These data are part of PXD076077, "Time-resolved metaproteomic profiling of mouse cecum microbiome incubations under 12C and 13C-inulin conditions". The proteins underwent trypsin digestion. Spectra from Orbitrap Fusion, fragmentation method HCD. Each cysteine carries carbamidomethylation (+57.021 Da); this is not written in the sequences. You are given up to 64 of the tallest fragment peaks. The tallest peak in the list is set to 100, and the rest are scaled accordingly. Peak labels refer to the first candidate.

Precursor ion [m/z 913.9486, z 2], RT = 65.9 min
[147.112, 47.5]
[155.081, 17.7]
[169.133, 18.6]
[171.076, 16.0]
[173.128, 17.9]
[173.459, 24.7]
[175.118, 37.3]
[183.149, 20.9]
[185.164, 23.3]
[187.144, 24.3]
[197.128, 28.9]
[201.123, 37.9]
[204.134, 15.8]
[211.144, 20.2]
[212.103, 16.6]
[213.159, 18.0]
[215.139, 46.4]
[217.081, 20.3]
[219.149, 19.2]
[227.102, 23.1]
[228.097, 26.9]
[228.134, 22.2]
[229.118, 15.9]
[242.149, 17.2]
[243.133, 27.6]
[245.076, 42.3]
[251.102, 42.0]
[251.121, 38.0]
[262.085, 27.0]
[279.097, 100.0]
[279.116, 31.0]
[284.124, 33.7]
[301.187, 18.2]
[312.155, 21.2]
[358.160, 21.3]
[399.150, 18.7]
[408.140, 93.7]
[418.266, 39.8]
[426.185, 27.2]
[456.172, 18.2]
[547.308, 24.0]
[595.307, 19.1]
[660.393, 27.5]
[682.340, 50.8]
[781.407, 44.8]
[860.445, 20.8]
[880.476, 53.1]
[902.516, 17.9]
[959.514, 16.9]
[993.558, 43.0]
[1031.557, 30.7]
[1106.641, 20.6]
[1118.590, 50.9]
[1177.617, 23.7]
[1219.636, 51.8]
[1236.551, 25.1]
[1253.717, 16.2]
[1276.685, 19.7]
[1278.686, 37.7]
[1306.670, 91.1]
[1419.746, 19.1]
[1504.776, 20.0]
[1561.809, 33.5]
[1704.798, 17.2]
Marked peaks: {"y(1)": 147.112, "y(4)": 418.266, "y(5)": 547.308, "y(6)": 660.393, "y(8)": 902.516, "y(9)": 1031.557, "y(10)": 1118.590, "y(11)": 1219.636, "y(12)": 1306.670, "y(13)": 1419.746, "b(2)": 279.097, "b(3)": 408.140, "a(2)": 251.102, "int. DEL": 358.160}
Peptide matches: {"YDELSTSEEILETGIK": "99%"}
Theoretical neutral mass: 1825.8833 Da
Error: -0.4 ppm
Share of listed intensity explained: 34%
Bonds covered: 11 of 15
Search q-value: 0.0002
Measured neutral mass: 1825.883 Da